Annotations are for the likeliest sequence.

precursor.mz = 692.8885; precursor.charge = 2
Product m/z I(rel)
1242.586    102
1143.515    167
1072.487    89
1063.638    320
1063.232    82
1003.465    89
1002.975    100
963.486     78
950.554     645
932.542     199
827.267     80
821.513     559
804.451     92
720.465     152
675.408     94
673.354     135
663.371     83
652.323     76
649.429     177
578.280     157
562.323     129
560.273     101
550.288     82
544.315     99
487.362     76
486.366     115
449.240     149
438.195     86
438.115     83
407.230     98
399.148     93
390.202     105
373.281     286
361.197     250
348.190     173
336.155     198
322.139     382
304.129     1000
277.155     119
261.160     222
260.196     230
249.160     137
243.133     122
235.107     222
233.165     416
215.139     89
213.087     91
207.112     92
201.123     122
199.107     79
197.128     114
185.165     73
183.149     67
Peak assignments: 260.196: y_2 | 373.281: y_3 | 486.366: y_4 | 649.429: y_5 | 720.465: y_6 | 821.513: y_7 | 950.554: y_8 | 1063.638: y_9 | 322.139: b_3 | 932.542: y_8-H2O | 304.129: b_3-H2O | 207.112: int SF-CO | 215.139: int LE-CO | 233.165: int FL-CO | 235.107: int SF | 243.133: int LE | 249.160: int YL-CO | 261.160: int FL | 277.155: int YL | 336.155: int TAY | 348.190: int SFL | 390.202: int FLE | 449.240: int TAYL
Best hit: SSFLETAYLLIK
Reliability: 99%
PTMs: none; Elemental formula: C66H105N13O19; Monoisotopic mass: 1383.7650 Da; Mass error: -1.8 ppm; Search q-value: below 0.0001; Source protein: Citrate synthase (gltA, Q8KBF3); Residues: 88-99; Taxon: Chlorobaculum tepidum; Stretches of unproven order: S1-F3, I11-K12

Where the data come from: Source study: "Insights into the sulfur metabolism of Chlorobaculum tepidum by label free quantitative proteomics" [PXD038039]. The sample comes from Chlorobaculum tepidum TLS. The sample was digested using trypsin. Fragmentation technique: HCD.